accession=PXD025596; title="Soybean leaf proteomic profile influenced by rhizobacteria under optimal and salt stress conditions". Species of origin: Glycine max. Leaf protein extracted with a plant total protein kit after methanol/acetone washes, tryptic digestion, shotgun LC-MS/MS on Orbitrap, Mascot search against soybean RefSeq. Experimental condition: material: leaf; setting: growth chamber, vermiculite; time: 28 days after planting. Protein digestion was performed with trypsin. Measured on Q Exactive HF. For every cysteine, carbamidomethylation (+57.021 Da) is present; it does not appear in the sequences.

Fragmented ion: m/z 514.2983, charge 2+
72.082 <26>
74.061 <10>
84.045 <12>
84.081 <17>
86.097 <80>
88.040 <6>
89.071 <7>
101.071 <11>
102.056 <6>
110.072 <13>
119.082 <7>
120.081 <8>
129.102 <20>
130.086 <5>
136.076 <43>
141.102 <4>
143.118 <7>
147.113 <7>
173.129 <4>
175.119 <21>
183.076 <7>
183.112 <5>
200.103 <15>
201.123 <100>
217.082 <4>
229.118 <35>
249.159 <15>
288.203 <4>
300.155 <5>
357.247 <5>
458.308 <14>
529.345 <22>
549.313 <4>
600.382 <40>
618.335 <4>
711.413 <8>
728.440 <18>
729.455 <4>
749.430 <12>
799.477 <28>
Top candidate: DIAQAAGLLR
Est. probability: 0.99
Precursor error: -0.1 ppm; Residues whose order the peaks leave open: D1-I2, G7-L8
Peak assignments:
ion	m/z
imm(Q-NH3)	84.045
imm(L/I)	86.097
a1	88.040
imm(Q)	101.071
y1	175.119
internal AQ	200.103
a2	201.123
b2	229.118
y2	288.203
b3	300.155
y4	458.308
y5	529.345
y6	600.382
y7-NH3	711.413
y7	728.440
y8	799.477